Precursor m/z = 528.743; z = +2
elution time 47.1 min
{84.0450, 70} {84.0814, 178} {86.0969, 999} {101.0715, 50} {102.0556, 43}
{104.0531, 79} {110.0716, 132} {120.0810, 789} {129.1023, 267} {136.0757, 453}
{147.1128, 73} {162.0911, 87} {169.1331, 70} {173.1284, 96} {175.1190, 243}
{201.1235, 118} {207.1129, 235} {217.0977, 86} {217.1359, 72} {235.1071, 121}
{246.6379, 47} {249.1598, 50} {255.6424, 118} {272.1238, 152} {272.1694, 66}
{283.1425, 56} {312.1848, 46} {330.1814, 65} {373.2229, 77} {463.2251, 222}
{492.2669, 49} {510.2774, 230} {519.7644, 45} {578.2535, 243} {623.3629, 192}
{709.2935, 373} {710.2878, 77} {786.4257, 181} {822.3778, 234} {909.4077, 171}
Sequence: FSLMDNSSR [0.99]
Formula: C43H69N13O16S
Bonds covered: 6 of 8
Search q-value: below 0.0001
Stretches of unproven order: N6-S8
Annotation: 175.1190 [y1], 463.2251 [y4], 578.2535 [y5], 709.2935 [y6], 822.3778 [y7], 909.4077 [y8], 235.1071 [b2], 217.0977 [b2-18], 330.1814 [b3-18], 207.1129 [a2], 173.1284 [int. SL-28], 201.1235 [int. SL], 86.0969 [L/I immonium], 104.0531 [M immonium], 120.0810 [F immonium]

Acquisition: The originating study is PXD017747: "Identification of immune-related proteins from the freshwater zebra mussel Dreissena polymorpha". The origin of the sample is Dreissena polymorpha. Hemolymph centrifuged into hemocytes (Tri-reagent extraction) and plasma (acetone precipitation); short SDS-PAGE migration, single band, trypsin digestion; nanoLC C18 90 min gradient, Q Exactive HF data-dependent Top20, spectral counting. Enzyme used for proteolysis: trypsin. Instrument: Q Exactive HF.